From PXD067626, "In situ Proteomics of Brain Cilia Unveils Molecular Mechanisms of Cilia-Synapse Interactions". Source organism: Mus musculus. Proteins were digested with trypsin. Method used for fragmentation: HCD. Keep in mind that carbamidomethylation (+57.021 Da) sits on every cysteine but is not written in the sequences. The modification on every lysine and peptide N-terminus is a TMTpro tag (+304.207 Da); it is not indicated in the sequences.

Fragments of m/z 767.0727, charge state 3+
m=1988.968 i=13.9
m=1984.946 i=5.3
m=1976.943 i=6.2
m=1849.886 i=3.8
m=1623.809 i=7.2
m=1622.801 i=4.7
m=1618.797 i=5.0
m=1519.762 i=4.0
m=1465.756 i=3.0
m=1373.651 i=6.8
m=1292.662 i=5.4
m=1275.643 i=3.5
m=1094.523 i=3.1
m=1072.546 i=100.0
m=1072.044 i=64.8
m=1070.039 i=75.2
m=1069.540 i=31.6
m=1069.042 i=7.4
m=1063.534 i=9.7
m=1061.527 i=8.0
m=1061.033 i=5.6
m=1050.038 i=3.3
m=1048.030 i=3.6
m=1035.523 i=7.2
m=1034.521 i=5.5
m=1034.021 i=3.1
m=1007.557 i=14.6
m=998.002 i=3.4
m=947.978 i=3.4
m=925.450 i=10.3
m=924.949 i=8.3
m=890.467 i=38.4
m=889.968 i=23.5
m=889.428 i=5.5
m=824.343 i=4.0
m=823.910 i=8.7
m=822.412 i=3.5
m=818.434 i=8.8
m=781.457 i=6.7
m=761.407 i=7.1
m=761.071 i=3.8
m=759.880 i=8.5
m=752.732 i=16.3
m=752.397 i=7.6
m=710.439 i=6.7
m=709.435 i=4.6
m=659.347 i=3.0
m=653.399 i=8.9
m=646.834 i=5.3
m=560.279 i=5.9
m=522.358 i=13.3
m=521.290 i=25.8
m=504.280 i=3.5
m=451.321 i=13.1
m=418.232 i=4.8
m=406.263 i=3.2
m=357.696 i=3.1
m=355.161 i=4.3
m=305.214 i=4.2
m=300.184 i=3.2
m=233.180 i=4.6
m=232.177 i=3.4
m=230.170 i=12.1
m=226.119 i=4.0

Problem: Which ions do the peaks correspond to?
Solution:
305.214: tag ion
355.161: internal PEQ
406.263: b1
418.232: b5^2+
451.321: y1
504.280: y6^2+
521.290: b2
522.358: y2
646.834: b9^2+
653.399: y3
759.880: b11^2+
761.071: prec-18^3+
761.407: prec-18^3+ isotope
781.457: y4
818.434: b5-17
823.910: b12^2+
889.428: b13^2+
889.968: y13^2+
890.467: y13^2+ isotope
924.949: b14^2+
925.450: b14^2+ isotope
1007.557: y6
1275.643: b9-17
1292.662: b9

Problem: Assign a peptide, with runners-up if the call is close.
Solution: TN(+0.98)GTRPQMTPEQMAK 99%

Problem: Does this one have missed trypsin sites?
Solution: No missed sites.

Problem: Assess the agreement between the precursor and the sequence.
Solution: Since the calculated m/z is 767.0725, the error works out to +0.2 ppm.